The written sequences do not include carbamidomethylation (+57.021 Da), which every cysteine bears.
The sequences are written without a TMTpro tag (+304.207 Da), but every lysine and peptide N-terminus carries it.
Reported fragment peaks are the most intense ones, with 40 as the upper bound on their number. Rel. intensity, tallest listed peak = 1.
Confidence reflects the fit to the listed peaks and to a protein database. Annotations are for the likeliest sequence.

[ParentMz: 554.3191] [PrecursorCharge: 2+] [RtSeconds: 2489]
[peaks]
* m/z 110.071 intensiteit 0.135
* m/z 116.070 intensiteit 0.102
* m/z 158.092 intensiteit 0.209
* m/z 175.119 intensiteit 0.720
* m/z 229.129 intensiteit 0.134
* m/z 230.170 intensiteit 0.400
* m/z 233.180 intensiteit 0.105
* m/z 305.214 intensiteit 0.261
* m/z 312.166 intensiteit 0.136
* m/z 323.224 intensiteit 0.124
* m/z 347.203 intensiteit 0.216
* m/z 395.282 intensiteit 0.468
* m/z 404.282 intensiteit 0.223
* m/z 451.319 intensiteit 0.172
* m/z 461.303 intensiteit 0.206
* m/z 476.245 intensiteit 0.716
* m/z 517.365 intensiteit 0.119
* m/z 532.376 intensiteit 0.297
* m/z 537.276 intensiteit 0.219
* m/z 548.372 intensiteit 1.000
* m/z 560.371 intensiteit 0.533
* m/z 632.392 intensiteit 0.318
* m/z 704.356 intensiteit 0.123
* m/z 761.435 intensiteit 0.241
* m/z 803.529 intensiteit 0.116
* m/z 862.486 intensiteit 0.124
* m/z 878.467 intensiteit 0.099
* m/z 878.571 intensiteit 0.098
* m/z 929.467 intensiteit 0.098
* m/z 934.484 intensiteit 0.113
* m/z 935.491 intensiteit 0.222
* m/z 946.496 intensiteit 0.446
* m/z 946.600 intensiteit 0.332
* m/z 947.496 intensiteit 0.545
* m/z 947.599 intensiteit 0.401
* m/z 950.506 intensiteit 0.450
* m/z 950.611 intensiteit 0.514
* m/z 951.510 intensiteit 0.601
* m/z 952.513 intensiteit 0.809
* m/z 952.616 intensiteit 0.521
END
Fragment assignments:
ion	m/z
y1 +R	175.12
y3 +TA	347.20
y4 +E	476.25
y6 +LD	704.36
b1 +V	404.28
b2 +L	517.37
b3 +D	632.39
b4 +E	761.44
b5 +T	862.49
y1-NH3	158.09
y2-NH3	229.13
cleaved tag	305.21
Sequences that fit:
- VLDETAR, probability 0.99
PTMs: only the fixed ones
Formula: C41[13C]7H83N11[15N]2O16
Explained intensity: 27%
Taxon: Homo sapiens

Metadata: Derived from Homo sapiens. Cleavage enzyme: trypsin. The mass spectrometer used was Orbitrap Exploris 480, with HCD as the fragmentation method.